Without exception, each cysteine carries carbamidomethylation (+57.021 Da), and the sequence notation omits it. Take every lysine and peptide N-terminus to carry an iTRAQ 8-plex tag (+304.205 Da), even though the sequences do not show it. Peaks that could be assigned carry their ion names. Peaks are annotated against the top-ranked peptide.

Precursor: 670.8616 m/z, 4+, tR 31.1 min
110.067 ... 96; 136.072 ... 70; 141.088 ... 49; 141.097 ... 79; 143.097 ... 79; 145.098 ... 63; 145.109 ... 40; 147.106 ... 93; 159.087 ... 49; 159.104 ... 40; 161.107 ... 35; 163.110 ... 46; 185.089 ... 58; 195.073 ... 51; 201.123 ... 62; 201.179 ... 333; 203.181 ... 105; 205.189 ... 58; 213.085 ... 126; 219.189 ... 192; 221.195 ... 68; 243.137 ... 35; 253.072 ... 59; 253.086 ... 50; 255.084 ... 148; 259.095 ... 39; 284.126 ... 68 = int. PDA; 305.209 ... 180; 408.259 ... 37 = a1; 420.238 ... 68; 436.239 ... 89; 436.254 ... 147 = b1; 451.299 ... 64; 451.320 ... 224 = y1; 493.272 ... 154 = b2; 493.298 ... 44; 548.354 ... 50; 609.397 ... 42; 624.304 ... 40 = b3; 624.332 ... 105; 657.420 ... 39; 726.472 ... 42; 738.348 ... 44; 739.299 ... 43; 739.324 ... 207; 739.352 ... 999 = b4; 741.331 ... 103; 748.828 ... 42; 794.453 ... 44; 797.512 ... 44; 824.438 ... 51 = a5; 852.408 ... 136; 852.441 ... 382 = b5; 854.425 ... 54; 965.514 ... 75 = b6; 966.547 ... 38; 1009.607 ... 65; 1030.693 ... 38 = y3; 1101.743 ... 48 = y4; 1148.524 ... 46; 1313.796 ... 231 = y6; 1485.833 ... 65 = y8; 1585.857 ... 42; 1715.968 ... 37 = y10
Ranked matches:
* MGMDIIETGDPDAFKK, 99%
Modified residues: only the fixed ones | Formula: C97[13C]21H194N27[15N]3O35S2 | Monoisotopic mass: 2679.4380 Da | Precursor mass error: -7.7 ppm | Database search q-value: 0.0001 | Protein: Protein MEMO1 (Ahy_A08g040935, A0A444XX95) | Species: Arachis hypogaea | Order taken from the database: E7-T8, G9-D10, P11-D12, F14-K15

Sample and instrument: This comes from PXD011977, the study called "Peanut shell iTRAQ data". Source organism: Arachis hypogaea. Recorded for this sample: run type: fraction series; material: shell; extract: high-pH reversed-phase peptide fraction; itraq channels: mixed treatment conditions. The protease here was trypsin. Mass spectrometer used: TripleTOF 5600.